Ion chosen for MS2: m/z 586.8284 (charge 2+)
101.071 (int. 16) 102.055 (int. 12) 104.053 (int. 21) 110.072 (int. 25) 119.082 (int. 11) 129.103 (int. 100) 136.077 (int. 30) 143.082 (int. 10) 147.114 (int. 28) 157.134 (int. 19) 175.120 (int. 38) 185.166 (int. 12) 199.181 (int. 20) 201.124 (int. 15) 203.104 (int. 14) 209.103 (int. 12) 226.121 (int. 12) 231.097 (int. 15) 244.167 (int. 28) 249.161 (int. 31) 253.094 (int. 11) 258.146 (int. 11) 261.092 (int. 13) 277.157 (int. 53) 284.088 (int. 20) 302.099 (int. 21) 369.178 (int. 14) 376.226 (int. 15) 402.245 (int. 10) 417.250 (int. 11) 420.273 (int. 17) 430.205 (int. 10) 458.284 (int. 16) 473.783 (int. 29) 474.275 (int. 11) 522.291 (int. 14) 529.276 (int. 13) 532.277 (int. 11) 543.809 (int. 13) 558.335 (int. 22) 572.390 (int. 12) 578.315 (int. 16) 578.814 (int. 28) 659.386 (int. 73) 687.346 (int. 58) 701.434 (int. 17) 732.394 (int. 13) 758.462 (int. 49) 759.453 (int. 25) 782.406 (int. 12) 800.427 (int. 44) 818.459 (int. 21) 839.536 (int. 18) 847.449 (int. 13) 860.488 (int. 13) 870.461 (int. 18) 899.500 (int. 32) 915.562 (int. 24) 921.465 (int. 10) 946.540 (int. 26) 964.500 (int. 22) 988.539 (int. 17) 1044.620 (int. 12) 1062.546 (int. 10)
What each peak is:
y1 +R	175.120
y3 +VQ	402.245
y5 +GV	558.335
y6 +T	659.386
y7 +V	758.462
y10 2+ +GDI	522.291
b3 +EGD	302.099
b9	870.461
b3-H2O	284.088
a1	102.055
Q immonium	101.071
Likeliest peptide: EGDIVTGVVQR
Estimated confidence: fairly high
Chemical formula: C49H85N15O18 | Error: +19.2 ppm | Neutral mass: 1171.642 Da | Residues the ladder does not order: G2-D3, G7-V8

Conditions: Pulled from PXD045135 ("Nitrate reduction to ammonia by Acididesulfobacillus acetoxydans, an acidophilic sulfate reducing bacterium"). organism=Acididesulfobacillus acetoxydans. Enzyme used for proteolysis: trypsin. Which instrument and fragmentation? Orbitrap Exploris 480 and HCD.